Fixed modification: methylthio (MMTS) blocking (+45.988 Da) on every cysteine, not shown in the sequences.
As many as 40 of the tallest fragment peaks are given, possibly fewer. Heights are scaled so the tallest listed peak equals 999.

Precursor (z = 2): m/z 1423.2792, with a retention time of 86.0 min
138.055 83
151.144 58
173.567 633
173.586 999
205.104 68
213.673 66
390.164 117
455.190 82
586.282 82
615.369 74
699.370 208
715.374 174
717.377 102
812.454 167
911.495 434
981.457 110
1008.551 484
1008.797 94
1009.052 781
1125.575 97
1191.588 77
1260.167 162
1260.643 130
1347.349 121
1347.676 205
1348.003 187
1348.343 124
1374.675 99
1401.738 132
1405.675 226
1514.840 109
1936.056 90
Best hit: LTLPEYLPPHAVIYIDVPVPEVQSR (fairly high)
Calculated monoisotopic mass: 2844.5426 Da; Backbone bonds with an ion: 5 of 24; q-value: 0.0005; Measured neutral mass: 2844.544 Da; Order taken from the database: L1-Y6, P8-I13, Y14-V17, P18-V19, P20-R25
Matched peaks: 390.16 int(PEY), 699.37 b6-H2O, 715.37 y6, 717.38 b6, 812.45 b7-H2O, 911.50 y8, 1008.55 y18++, 1009.05 y18++ iso1, 1401.74 y12

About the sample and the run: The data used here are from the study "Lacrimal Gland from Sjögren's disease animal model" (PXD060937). Derived from Mus musculus. Conditions of this sample: material: lacrimal gland; strain: NOR/LtJ (NOD-derived); health: Sjögren's disease model (dry eye); time: 38 weeks of age; extract: urea lysate, S-Trap tryptic digest. Protease used: trypsin. MS/MS on Orbitrap Fusion ETD, fragmentation by HCD.